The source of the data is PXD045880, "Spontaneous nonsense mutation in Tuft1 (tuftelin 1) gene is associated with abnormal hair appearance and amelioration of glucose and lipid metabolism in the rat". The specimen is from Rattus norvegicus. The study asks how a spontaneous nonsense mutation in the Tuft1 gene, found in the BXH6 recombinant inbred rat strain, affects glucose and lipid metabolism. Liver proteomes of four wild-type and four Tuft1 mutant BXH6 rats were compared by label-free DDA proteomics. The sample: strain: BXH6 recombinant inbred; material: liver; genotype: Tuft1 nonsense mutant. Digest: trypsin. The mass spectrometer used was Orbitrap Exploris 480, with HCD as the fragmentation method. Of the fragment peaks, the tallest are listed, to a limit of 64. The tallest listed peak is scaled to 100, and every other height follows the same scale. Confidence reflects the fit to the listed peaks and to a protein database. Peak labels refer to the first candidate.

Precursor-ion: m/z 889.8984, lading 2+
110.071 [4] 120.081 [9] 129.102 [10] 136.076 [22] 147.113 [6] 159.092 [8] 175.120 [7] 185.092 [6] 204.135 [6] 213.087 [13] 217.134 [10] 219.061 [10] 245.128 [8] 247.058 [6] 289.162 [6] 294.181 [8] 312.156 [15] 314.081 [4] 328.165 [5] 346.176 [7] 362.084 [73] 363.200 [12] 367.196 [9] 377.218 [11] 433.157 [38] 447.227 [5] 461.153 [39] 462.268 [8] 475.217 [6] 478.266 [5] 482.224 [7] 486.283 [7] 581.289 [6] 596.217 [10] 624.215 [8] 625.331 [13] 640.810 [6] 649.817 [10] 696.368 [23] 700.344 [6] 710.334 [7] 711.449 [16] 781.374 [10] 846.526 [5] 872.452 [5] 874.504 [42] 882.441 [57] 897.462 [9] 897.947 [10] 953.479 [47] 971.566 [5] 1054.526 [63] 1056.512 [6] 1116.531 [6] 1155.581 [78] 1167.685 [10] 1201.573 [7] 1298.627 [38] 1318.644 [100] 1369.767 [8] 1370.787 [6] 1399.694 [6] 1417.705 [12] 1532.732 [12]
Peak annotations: 175.120 is y1 +R, 363.200 is y3 +ST, 462.268 is y4 +V, 625.331 is y5 +Y, 696.368 is y6 +A, 882.441 is y7 +W, 953.479 is y8 +A, 1054.526 is y9 +T, 1155.581 is y10 +T, 1318.644 is y11 +Y, 1417.705 is y12 +V, 1532.732 is y13 +D, 247.058 is b2 +C[Methylthio]P, 362.084 is b3 +D, 461.153 is b4 +V, 624.215 is b5 +Y, 346.176 is y3-NH3, 1399.694 is y12-H2O, 219.061 is a2, 433.157 is a4, 596.217 is a5, 185.092 is int PD-CO, 213.087 is int PD, 312.156 is int PDV, 475.217 is int PDVY, 136.076 is imm(Y), 159.092 is imm(W)
Best candidate: C[Methylthio]PDVYTTAWAYVSTR [99%]
Formula: C79H115N19O24S2 | Monoisotopic mass: 1777.7804 Da | Mass error: +1.1 ppm | Matched intensity: 68% | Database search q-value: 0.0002 | Source protein: Peroxisomal acyl-coenzyme A oxidase 2 (Acox2, P97562) | Organism: Rattus norvegicus | Precursor neutral mass: 1777.782 Da | Order taken from the database: C1-P2, S13-T14